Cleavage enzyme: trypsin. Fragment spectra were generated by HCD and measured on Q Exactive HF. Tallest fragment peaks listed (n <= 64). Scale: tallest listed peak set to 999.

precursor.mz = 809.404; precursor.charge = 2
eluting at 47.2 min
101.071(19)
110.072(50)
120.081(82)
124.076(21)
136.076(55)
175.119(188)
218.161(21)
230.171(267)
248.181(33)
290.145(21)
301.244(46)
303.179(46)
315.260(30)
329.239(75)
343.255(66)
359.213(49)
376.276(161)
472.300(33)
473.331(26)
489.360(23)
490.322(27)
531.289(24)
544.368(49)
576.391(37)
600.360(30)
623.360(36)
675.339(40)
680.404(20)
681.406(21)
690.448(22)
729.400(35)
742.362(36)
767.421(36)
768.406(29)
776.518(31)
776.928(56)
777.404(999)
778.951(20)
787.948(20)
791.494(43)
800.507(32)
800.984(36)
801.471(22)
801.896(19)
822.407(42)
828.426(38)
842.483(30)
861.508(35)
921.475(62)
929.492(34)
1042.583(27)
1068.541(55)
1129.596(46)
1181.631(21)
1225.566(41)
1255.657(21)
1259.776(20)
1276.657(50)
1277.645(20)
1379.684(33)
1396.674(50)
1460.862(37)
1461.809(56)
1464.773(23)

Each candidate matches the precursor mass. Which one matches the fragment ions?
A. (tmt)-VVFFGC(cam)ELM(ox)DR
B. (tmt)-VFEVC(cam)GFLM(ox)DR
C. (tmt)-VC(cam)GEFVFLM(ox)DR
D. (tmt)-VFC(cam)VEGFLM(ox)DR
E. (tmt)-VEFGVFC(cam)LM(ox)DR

C, i.e. (tmt)-VC(cam)GEFVFLM(ox)DR. Ion matches (b and y): 5 for A, 6 for B, 8 for C, 6 for D and 5 for E.

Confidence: 99%
Explained peaks:
120.08	imm. F
175.12	y1
230.17	whole tag
290.15	y2
301.24	a1
329.24	b1
675.34	b4
777.40	precursor-CH4SO 2+
822.41	b5
921.48	b6
1068.54	b7
1181.63	b8
1225.57	y10-CH4SO
1379.68	b10-CH4SO
Further peaks fit a co-eluting peptide: (tmt)-ELQELSLSIK(tmt), charge 2, m/z 809.50; its peaks: y1 376.28, b2 472.30, y2 489.36, y3 576.39, b3 600.36, b4 729.40, b5 842.48, y9 1259.78